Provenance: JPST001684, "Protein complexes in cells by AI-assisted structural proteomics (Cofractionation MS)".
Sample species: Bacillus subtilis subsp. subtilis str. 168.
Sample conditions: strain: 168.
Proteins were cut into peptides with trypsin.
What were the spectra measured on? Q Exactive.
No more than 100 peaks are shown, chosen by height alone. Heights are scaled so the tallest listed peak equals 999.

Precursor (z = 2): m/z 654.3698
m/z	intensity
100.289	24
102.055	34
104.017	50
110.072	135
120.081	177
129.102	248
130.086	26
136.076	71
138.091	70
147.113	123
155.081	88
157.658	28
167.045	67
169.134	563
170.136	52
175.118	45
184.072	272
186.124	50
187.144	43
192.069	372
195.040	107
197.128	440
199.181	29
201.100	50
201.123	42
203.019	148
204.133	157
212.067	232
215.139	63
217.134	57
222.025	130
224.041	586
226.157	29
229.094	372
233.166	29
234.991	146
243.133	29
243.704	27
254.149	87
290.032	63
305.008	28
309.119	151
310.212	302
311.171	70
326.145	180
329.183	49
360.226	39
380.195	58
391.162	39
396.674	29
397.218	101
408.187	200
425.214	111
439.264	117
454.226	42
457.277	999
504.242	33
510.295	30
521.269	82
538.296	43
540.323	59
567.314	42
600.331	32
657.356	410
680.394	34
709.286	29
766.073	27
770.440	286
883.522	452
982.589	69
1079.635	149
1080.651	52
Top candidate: NNPVLIGE(me)PGVGK, probability 90%
Elemental formula: C58H98N16O18 | Calculated monoisotopic mass: 1306.7245 Da | Error: +0.4 ppm | Cleavages seen: 10 of 12 | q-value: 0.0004
Labelled peaks: y5 at 457.28; PV-28 internal at 169.13; y9 at 883.52; PV internal at 197.13; y7 at 657.36; b2 at 229.09; PVL internal at 310.21; y8 at 770.44; y1-18 at 129.10; b2-17 at 212.07; b4-17 at 408.19; b3 at 326.15; y2 at 204.13; b3-17 at 309.12; y11 at 1079.64; y1 at 147.11; b4 at 425.21; a4 at 397.22; PG internal at 155.08; PGV internal at 254.15; b5-17 at 521.27; NPV internal at 311.17; y10 at 982.59; y11(2+) at 540.32; PV-28 internal+i at 170.14; y2-18 at 186.12; a2 at 201.10; y7(2+) at 329.18; b5 at 538.30; y4 at 360.23; y6 at 600.33; y1-17 at 130.09